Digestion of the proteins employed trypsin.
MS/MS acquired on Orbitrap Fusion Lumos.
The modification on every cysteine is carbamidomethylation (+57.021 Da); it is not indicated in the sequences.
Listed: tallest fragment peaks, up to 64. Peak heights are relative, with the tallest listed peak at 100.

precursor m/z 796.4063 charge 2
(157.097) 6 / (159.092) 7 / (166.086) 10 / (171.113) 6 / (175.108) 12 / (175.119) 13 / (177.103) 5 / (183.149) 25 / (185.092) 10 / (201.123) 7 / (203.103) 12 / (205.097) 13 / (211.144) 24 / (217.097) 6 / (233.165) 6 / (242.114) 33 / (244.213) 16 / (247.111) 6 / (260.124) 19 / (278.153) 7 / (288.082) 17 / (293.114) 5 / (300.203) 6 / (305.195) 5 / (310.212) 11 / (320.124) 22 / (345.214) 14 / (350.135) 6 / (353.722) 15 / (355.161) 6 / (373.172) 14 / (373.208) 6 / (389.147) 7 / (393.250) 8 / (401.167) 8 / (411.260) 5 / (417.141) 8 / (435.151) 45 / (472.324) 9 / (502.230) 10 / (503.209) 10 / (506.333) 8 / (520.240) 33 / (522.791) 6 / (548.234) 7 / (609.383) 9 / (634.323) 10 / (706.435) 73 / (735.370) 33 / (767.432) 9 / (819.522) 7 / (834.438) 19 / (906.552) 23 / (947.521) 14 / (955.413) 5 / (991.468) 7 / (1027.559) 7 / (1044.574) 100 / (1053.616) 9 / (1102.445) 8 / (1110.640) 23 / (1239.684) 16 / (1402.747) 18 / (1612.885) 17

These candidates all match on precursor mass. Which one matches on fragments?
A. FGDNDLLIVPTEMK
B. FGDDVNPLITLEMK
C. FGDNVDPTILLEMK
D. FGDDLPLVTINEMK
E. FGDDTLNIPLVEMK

D fits best. b and y ion matches: 3 for A, 4 for B, 3 for C, 11 for D and 4 for E.

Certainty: 99%
Peak annotations:
177.103 a_2
205.097 b_2
278.153 y_2
288.082 internal GDD
310.212 internal PLV
320.124 b_3
401.167 internal GDDL
411.260 internal PLVT
417.141 b_4-H2O
435.151 b_4
520.240 a_5
522.791 y_9 2+
548.234 b_5
634.323 y_5
735.370 y_6
834.438 y_7
947.521 y_8
1044.574 y_9
Apparently also in the isolation window: TTGIVM[Oxidation]DSGDGVSHTVPIYEGFSLPHAILR, charge 4, m/z 797.15; its peaks: y_1 175.119, b_2 203.103, b_3 260.124, b_4 373.208, y_4 472.324, y_5 609.383, y_6 706.435, y_7 819.522, y_8 906.552, y_9 1053.616, y_10 1110.640, y_11 1239.684, y_12 1402.747, y_14 1612.885